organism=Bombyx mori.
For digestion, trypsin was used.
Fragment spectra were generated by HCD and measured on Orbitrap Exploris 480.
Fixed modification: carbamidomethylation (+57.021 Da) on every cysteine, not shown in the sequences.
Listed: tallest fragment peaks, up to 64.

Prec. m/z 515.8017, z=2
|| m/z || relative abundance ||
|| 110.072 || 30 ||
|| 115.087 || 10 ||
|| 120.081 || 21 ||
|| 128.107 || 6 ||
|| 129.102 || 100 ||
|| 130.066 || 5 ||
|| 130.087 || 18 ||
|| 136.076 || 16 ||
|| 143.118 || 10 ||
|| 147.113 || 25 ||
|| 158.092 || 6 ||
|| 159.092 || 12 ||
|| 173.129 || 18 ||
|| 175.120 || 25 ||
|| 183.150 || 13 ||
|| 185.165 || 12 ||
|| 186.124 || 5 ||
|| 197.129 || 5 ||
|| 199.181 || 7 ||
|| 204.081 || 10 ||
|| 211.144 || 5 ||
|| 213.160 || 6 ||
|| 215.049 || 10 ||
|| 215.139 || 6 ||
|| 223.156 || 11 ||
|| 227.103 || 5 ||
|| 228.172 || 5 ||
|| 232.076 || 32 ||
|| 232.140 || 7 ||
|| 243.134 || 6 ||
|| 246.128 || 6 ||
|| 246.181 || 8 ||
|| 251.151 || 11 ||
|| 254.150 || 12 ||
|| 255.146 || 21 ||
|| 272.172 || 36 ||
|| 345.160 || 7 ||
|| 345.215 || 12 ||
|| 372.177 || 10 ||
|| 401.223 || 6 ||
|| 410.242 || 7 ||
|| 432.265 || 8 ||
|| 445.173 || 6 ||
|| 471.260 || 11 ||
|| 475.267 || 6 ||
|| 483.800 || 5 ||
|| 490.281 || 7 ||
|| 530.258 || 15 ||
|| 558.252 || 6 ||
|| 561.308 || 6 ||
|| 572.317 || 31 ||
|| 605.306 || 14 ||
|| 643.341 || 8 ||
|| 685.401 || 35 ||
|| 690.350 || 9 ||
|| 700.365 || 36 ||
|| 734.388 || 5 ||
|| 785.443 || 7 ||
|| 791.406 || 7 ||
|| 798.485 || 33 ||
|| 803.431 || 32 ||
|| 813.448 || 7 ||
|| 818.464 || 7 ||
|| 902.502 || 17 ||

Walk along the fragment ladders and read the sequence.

Precursor m/z 515.8017, charge 2+, neutral mass 1029.589 Da.

y ladder (C-terminus first), start = water + proton (19.018):
y1 147.113: +128.095 = K
y2 246.181: +99.068 = V
y3 432.265: +186.084 = W
y4 561.308: +129.043 = E
y5 690.350: +129.042 = E
y6 803.431: +113.081 = L/I
y7 902.502: +99.071 = V
Delta mass, final y ion to intact peptide (MH+): 128.09 = K

The peptide comes out as KVIEEWVK, calculated mass 1029.586 Da. The ladders do not distinguish L from I.

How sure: 99%
Peak identities: [(129.10, "y(1)-H2O"), (803.43, "y(6)"), (147.11, "y(1)"), (130.09, "y(1)-NH3"), (902.50, "y(7)"), (159.09, "W immonium"), (690.35, "y(5)"), (246.18, "y(2)"), (432.27, "y(3)"), (561.31, "y(4)"), (211.14, "b(2)-NH3"), (228.17, "b(2)")]
Probably mixed in: HIKPEEIGLEEPR (3+), giving y(1) 175.12, b(2) 251.15, y(2) 272.17, y(4) 530.26, y(5) 643.34, y(6) 700.37, b(6) 734.39, y(7) 813.45